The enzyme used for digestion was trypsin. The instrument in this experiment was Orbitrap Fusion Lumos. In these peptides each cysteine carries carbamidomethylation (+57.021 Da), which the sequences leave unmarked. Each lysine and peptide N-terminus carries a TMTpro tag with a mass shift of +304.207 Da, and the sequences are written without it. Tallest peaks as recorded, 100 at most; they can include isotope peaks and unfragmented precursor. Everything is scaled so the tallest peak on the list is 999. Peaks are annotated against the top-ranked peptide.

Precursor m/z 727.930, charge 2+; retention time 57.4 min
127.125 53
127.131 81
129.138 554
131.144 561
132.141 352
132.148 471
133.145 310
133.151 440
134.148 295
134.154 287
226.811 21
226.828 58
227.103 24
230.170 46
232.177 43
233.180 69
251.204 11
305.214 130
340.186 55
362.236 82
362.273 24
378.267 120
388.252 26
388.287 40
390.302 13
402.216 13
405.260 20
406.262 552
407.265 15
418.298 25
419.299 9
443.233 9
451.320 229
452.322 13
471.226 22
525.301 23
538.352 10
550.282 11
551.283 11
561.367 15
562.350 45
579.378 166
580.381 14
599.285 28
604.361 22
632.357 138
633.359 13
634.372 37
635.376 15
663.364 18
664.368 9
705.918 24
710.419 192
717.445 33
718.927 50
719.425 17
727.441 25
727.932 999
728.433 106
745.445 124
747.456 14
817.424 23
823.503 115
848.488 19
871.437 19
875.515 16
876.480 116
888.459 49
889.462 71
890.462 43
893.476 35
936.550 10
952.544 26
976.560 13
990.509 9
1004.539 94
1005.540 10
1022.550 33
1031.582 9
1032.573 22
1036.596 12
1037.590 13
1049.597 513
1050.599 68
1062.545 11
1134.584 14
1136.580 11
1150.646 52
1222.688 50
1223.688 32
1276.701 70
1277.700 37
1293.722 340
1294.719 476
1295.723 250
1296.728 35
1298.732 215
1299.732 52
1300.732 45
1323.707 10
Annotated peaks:
ion	m/z
reporter	127.13
reporter	127.13
reporter	129.14
reporter	131.14
reporter	132.14
reporter	132.15
reporter	133.15
reporter	133.15
reporter	134.15
reporter	134.15
PE internal	227.10
tag ion	305.21
PEL internal	340.19
a1	378.27
b1	406.26
b1 iso1	407.27
y1	451.32
y1 iso1	452.32
PELM internal	471.23
y6^2	525.30
y2-18	561.37
y2-17	562.35
y2	579.38
y2 iso1	580.38
PELMQ internal	599.29
a3	604.36
b3	632.36
b3 iso1	633.36
y3	710.42
a4	717.45
parent-18^2	718.93
parent-18^2 iso1	719.43
parent^2	727.93
parent^2 iso1	728.43
b4	745.45
y4	823.50
a5	848.49
b5	876.48
y5	952.54
b6	1004.54
b6 iso1	1005.54
y6-18	1031.58
y6-17	1032.57
y6	1049.60
y6 iso1	1050.60
Best candidate: TPELMQK - firm, 99%
Formula: C52[13C]14H113N11[15N]4O18S
Calculated mass: 1453.8460 Da
Matched intensity: 73%
Bonds covered: 6 of 6
Residues the ladder does not order: none